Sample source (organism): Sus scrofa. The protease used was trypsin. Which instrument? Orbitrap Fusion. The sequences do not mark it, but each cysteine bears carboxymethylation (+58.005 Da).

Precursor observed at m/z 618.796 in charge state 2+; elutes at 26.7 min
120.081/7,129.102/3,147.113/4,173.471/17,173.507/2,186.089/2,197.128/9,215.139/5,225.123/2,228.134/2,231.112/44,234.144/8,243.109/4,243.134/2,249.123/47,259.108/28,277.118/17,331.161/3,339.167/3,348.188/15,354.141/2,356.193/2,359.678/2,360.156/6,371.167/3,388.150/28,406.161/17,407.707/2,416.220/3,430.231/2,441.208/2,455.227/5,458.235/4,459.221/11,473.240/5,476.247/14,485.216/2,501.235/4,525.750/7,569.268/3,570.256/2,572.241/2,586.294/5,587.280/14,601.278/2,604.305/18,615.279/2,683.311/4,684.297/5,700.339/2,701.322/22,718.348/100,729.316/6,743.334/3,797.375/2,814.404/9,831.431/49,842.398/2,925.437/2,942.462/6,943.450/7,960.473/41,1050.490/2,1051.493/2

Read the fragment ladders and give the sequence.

The precursor at m/z 618.796 with charge 2+ has a neutral mass of 1235.577 Da.

y series read C-terminus first; origin at water plus a proton (19.018):
y1 147.113: +128.095 = K
y2 234.144: +87.031 = S
y3 348.188: +114.044 = N
y4 476.247: +128.059 = Q
y5 604.305: +128.058 = Q
y6 718.348: +114.043 = N
y7 831.431: +113.083 = L/I
y8 960.473: +129.042 = E
Difference between MH+ and the last y ion: 276.11 = a mass that would fit E + F

Starting from a proton (1.007), the b series reads from the N-terminus:
b2 277.118: +276.111 = a mass that would fit E + F
b3 406.161: +129.043 = E

Result: <276.111>ELNQQNSK, incomplete where a mass is shown. L = Leu or Ile.

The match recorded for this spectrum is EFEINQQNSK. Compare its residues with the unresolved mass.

276.111 Da is EF, whose residues add up to 276.111.
Total: 1235.578 Da calculated, 1235.577 Da from the precursor.

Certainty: very strong
Fragment assignments: imm. F 120.081, y1-H2O+ 129.102, y1+ 147.113, int EI-CO 215.139, int EI-H2O 225.123, int IN 228.134, y2+ 234.144, int NQ 243.109, int EI 243.134, a2+ 249.123, b2-H2O+ 259.108, b2+ 277.118, y3-NH3+ 331.161, y3+ 348.188, int INQ 356.193, y6++ 359.678, int NQQ 371.167, b3-H2O+ 388.150, b3+ 406.161, y7-NH3++ 407.707, y7++ 416.220, y4-H2O+ 458.235, y4-NH3+ 459.221, y4+ 476.247, b4-H2O+ 501.235, y5-H2O+ 586.294, y5-NH3+ 587.280, y5+ 604.305, b5-H2O+ 615.279, y6-H2O+ 700.339, y6-NH3+ 701.322, y6+ 718.348, b6-H2O+ 743.334, y7-NH3+ 814.404, y7+ 831.431, y8-H2O+ 942.462, y8-NH3+ 943.450, y8+ 960.473